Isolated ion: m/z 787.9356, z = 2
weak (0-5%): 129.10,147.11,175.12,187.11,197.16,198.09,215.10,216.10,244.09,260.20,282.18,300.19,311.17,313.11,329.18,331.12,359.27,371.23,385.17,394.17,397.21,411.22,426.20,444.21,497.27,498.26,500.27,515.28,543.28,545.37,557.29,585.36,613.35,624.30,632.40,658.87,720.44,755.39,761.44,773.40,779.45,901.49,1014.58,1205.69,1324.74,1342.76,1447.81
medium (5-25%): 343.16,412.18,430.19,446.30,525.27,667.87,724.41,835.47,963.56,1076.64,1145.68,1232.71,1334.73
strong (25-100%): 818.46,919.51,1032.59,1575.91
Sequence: VDQSILTGESVSVIK
Confidence in the match: confident
Modifications: none; Molecular formula: C68H119N17O25; Theoretical neutral mass: 1573.8563 Da; Bond coverage: 13 of 14; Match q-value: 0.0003
Ions assigned:
y(1)-H2O: 129.10
y(1): 147.11
a(2): 187.11
internal QS-H2O: 198.09
b(2): 215.10
internal QS: 216.10
internal DQ: 244.09
y(2): 260.20
internal SVI-H2O: 282.18
internal SVI: 300.19
internal QSI-H2O: 311.17
internal DQS-H2O: 313.11
internal QSI: 329.18
internal DQS: 331.12
b(3): 343.16
y(3): 359.27
b(4)-H2O: 412.18
b(4): 430.19
internal DQSI: 444.21
y(4): 446.30
a(5): 515.28
b(5)-H2O: 525.27
b(5): 543.28
y(5): 545.37
y(6): 632.40
y(7): 761.44
y(8): 818.46
y(9)-H2O: 901.49
y(9): 919.51
y(10)-H2O: 1014.58
y(10): 1032.59
y(11): 1145.68
y(12): 1232.71
y(13)-H2O: 1342.76

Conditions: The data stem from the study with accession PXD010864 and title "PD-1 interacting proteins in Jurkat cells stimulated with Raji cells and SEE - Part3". This sample is of Homo sapiens origin. Sample details: strain: Jurkat T cells with Raji B cells; material: cell lysate; extract: Strep-Tactin affinity purification of PD-1 complexes. The peptides result from digestion with trypsin. What were the spectra measured on? Orbitrap Fusion Lumos. Fragment m/z values are singly charged equivalents where a charge could be assigned, and as recorded otherwise.